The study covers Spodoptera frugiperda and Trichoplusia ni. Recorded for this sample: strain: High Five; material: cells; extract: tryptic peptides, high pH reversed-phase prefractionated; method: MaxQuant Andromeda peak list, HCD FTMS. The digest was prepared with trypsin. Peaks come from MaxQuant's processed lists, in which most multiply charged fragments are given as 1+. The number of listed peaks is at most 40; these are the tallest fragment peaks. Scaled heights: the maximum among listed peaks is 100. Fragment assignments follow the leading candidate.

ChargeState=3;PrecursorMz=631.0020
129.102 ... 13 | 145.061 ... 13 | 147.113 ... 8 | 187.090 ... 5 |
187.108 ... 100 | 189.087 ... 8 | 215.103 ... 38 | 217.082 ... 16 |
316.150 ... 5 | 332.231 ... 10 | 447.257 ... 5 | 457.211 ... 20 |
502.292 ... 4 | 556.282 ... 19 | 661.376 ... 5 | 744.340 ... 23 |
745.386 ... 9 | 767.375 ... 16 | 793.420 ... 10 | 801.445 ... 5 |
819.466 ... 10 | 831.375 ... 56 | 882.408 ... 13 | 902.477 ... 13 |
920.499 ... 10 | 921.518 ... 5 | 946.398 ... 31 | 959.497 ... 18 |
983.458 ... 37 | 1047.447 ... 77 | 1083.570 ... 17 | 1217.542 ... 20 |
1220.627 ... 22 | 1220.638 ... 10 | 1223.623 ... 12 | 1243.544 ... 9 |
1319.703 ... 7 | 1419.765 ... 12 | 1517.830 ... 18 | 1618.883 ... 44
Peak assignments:
1618.883: y15
1220.627: y11
556.282: b11-H2O(2+)
1517.830: y14
1083.570: y10
129.102: y1-H2O
145.061: b2
902.477: y17(2+)
819.466: y8
332.231: y3
920.499: y9
147.113: y1
1319.703: y12
447.257: y4
801.445: y8-H2O
Proposed peptides: {"SGQTVVVHYTGTLTN(deam)GKK": 0.98}
Calculated monoisotopic mass: 1889.9847 Da
Error: -0.3 ppm
Cleavages seen: 12 of 17
Observed mass: 1889.984 Da